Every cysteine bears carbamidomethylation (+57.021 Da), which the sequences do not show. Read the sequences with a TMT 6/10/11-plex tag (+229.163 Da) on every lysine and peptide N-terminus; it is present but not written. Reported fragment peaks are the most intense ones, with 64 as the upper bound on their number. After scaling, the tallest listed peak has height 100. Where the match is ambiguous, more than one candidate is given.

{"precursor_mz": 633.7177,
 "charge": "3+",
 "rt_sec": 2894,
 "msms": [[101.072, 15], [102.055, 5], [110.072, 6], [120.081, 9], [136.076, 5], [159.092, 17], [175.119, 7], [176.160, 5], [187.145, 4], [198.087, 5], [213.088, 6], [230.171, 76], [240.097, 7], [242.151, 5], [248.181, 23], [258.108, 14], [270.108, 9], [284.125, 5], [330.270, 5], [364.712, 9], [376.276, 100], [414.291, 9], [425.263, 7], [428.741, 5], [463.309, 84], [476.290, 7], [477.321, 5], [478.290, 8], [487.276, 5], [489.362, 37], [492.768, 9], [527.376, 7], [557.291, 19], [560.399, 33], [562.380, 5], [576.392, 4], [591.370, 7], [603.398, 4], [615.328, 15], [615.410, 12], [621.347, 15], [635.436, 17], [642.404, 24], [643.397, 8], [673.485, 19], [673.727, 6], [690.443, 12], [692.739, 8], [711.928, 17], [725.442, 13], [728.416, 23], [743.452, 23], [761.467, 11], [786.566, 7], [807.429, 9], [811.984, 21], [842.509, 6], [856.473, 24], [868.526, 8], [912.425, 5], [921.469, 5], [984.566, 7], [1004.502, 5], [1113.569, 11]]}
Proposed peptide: EQQLQQELLALK [99%]
Modified residues: only the fixed ones | Elemental formula: C79[13C]8H149N19[15N]2O25 | Theoretical neutral mass: 1898.1243 Da | Precursor error: +3.7 ppm | Bonds covered: 9 of 11 | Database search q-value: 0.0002 | Organism: Rattus norvegicus | Precursor neutral mass: 1898.131 Da | Order taken from the database: E1-Q2, Q6-E7
Explained peaks: 101.072: Q immonium, 102.055: E immonium, 230.171: tag ion, 376.276: y1, 487.276: b2, 489.362: y2, 560.399: y3, 615.328: b3, 673.485: y4, 728.416: b4, 786.566: y5, 856.473: b5, 1113.569: b7

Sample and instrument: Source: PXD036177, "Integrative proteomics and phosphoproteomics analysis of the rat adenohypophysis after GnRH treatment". Sample organism: Rattus norvegicus. Experimental condition: material: adenohypophysis; multiplexed conditions: negative control and GnRH (gonadorelin) treated. Digestion protease: trypsin. Mass spectrometer: Q Exactive HF. Fragmentation method: HCD.